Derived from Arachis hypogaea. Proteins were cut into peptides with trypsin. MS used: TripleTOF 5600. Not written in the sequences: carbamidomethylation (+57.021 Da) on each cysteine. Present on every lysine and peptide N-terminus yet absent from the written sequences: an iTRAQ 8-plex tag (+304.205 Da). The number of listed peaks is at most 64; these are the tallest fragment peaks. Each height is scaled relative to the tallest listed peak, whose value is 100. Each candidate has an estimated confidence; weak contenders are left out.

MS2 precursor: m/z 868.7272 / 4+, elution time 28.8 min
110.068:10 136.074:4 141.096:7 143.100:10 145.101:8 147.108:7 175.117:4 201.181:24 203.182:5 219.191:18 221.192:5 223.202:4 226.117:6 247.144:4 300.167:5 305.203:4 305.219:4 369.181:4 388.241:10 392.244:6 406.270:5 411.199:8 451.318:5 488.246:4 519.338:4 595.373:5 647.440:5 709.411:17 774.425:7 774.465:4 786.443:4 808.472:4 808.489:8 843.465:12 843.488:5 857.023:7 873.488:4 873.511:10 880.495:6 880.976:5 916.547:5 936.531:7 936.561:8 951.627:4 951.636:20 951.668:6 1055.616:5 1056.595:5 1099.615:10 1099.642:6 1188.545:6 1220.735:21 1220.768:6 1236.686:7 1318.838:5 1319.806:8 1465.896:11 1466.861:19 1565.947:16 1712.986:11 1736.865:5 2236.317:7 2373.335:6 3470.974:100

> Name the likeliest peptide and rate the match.
TLKPGDVFVFPQGQLHYQVNSGK
Conf.: very strong, 99%
Close rivals: nothing close

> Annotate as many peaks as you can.
- 136.074: imm. Y
- 411.199: internal PQGQ
- 451.318: y1+
- 519.338: b2+
- 595.373: y3+
- 709.411: y4+
- 774.465: b9-H2O++
- 808.489: y5+
- 857.023: b10++
- 936.531: y6+
- 951.636: b3+
- 1099.615: y7+
- 1220.735: b6+
- 1236.686: y8+
- 1319.806: b7+
- 1466.861: b8+
- 1565.947: b9+
- 1712.986: b10+
- 2236.317: b15+
- 2373.335: b16+

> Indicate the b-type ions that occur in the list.
b2, b3, b6, b7, b8, b9, b10, b15 and b16.

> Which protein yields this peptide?
Germin-like protein (Ahy_A09g045604, A0A445BMQ6), residues 137 to 159.

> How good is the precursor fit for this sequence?
Since the calculated m/z is 868.7433, the error works out to -18.6 ppm.

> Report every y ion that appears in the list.
y1, y3, y4, y5, y6, y7 and y8.